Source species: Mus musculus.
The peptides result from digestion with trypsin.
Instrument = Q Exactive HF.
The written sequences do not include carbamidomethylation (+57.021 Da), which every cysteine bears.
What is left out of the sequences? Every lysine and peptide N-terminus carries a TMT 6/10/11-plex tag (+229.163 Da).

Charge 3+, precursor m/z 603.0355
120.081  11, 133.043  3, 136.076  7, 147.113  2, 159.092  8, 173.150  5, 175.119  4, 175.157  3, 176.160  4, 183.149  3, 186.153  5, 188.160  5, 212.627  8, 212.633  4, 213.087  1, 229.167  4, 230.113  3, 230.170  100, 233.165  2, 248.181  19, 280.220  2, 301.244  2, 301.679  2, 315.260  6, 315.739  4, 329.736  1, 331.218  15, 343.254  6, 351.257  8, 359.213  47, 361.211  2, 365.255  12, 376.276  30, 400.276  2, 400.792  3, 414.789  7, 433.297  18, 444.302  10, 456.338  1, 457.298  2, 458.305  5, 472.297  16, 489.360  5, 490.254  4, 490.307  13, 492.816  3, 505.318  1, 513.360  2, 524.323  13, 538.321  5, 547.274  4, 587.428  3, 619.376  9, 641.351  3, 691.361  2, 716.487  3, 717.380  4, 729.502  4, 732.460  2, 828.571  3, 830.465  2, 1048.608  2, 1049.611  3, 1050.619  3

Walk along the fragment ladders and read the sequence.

Neutral mass 1806.085 Da (precursor m/z 603.0355, 3+).

y fragments, read from the C-terminus, starting with one water and one proton (19.018):
y1 376.276: +357.258 = K(+229.16)
y2 433.297: +57.021 = G
y3 619.376: +186.079 = W
y4 732.460: +113.084 = L/I
What remains between the final y ion and the whole peptide (MH+)? 1074.63 = a stretch of undetermined residues

From a start of one proton (1.007), the b ions read from the N-terminal end:
b1 587.428: +586.421 = K(+229.16) with the terminal +229.16
b3 729.502: +142.074 = tentatively A + A
b4 828.571: +99.069 = V

Given the precursor mass, the b ion at 828.571 and the y ion at 732.460 break bonds that are 247.07 apart: a gap that fits C(+57.02) + S (order open)

From these steps alone: K[142.074 Da]V[247.07 Da]LWGK. L is written for L/I.

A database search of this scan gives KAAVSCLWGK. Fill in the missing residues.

- AA: calculated 142.074, observed 142.074
- SC(+57.02): calculated 247.063, observed 247.07
Calculated mass 1806.079 Da; observed 1806.085 Da.

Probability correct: 0.99
Peaks accounted for: 133.04 = C(cam) immonium; 159.09 = W immonium; 230.17 = tag ion; 301.68 = y3-NH3++; 329.74 = b2++; 365.26 = b3++; 376.28 = y1; 414.79 = b4++; 433.30 = y2; 458.31 = b5++; 538.32 = b6++; 587.43 = b1; 619.38 = y3; 729.50 = b3; 732.46 = y4; 828.57 = b4